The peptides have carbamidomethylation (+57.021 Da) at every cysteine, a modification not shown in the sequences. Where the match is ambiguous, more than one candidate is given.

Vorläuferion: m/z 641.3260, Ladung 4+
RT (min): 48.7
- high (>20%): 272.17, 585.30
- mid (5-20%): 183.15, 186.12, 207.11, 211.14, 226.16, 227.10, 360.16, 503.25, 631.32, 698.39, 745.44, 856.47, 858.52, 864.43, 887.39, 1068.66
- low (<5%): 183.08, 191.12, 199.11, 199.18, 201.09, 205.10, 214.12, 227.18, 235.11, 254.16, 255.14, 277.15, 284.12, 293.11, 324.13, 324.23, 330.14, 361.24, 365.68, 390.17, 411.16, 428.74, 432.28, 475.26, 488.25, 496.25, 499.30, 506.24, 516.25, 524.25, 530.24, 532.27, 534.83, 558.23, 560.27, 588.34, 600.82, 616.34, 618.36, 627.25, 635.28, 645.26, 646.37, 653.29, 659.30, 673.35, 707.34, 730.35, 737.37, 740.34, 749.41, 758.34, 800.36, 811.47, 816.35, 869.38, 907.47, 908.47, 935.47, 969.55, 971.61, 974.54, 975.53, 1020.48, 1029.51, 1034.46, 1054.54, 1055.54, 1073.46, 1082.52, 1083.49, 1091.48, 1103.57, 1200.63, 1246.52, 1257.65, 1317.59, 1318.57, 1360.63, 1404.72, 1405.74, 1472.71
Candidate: AYEGHSLEFGPEYLIPKPFDPR - 99%
Modified residues: none
Molecular formula: C121H172N28O34
Theoretical neutral mass: 2561.2591 Da
Matched intensity: 65%
Bonds covered: 11 of 21
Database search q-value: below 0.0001
Residues the ladder does not order: A1-Y2, E3-H5, P11-L14, P16-K17, P18-D20, P21-R22
Marked peaks: y2 (272.17); y5 (631.32); y7 (856.47); y7^2+ (428.74); y8 (969.55); b2 (235.11); b5 (558.23); b6 (645.26); b7 (758.34); b8 (887.39); b9 (1034.46); b10 (1091.48); y2-H2O (254.16); y2-NH3 (255.14); y4-H2O (516.25); b6-H2O (627.25); b7-H2O (740.34); b8-H2O (869.38); b10-H2O (1073.46); a2 (207.11); a5 (530.24); a7 (730.35); internal IP-CO (183.15); internal PE-CO (199.11); internal FG (205.10); internal IP (211.14); internal PK (226.16); internal PE (227.10); internal YL (277.15); internal GPE (284.12); internal YE (293.11); internal EGH (324.13); internal LIP (324.23); internal PFD (360.16); internal PEY (390.17); internal EGHS (411.16); internal KPFD (488.25); internal PEYL (503.25); internal PKPFD (585.30); internal PEYLI (616.34)

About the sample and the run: The sample material stems from Burkholderia sp. H5.7(2011). The sample: strain: SRS-46; genome: SAMN08567954; material: cells; treatment: untreated (no uranium); dose: 0 µM uranium; time: 1 day; medium: 4 M medium with 0.04% yeast extract. The protein sample was treated with trypsin for digestion. The spectra were recorded on Q Exactive.